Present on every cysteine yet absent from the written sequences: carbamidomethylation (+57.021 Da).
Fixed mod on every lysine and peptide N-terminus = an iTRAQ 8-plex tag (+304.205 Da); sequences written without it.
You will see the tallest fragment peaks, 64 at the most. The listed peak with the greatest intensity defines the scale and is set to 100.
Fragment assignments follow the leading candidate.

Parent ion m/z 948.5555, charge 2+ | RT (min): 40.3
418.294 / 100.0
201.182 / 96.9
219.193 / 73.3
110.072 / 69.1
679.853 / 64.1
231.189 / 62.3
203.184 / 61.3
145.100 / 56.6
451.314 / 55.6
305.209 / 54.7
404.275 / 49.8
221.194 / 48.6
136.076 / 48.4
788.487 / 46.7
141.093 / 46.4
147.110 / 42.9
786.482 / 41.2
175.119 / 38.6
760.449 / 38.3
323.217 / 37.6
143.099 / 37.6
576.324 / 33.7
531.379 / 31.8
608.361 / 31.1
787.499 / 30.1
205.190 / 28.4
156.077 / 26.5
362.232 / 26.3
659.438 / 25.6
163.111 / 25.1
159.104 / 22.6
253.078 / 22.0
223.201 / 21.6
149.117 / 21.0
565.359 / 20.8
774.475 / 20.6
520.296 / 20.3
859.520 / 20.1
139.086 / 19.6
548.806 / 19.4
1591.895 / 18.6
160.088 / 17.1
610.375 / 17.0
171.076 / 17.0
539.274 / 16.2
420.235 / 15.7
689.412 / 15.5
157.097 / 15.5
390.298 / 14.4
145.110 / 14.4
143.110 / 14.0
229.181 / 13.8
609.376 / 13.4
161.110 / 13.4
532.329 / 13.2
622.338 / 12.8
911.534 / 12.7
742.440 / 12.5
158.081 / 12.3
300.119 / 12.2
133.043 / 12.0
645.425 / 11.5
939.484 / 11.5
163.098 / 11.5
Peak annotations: 418.294 b1 | 451.314 y1 | 305.209 whole tag | 531.379 b2 | 659.438 b3 | 565.359 y2 | 390.298 a1
Possible sequences:
1. IIQIDDETVNK (confidence 0.30)
2. GAVLECLRQNK (confidence 0.15)
3. something unlisted (confidence 0.55)

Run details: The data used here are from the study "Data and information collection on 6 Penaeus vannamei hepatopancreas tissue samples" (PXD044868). The sample analysed here came from Penaeus vannamei. Digestion was done with trypsin. Acquisition was done on Q Exactive HF.